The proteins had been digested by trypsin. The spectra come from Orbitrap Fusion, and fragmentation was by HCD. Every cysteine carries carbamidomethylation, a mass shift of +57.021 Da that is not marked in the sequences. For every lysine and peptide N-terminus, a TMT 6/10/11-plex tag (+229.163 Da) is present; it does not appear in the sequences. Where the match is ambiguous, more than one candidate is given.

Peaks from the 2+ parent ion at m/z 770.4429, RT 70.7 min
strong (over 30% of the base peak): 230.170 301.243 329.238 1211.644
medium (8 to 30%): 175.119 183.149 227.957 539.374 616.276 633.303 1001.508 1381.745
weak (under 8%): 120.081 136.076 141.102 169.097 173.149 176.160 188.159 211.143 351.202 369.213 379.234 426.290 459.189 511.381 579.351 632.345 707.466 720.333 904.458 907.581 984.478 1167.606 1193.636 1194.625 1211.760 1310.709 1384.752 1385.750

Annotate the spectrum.
175.12 y1 +R; 633.30 y5; 720.33 y6 +S; 904.46 y8 +AL; 1001.51 y9 +P; 1211.64 y11 +PL; 329.24 b1 +V; 426.29 b2 +P; 539.37 b3 +L; 707.47 b5 +PA; 907.58 b7 +LS; 616.28 y5-NH3; 984.48 y9-NH3; 1193.64 y11-H2O; 1194.63 y11-NH3; 301.24 a1; 511.38 a3; 141.10 internal-PA-CO; 169.10 internal-PA; 183.15 internal-PL-CO; 211.14 internal-PL; 369.21 internal-PALS; 379.23 internal-PLPA; 459.19 internal-PTME; 579.35 internal-PLPALS; 230.17 whole tag

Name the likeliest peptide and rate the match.
* VPLPALSPTMER [99%]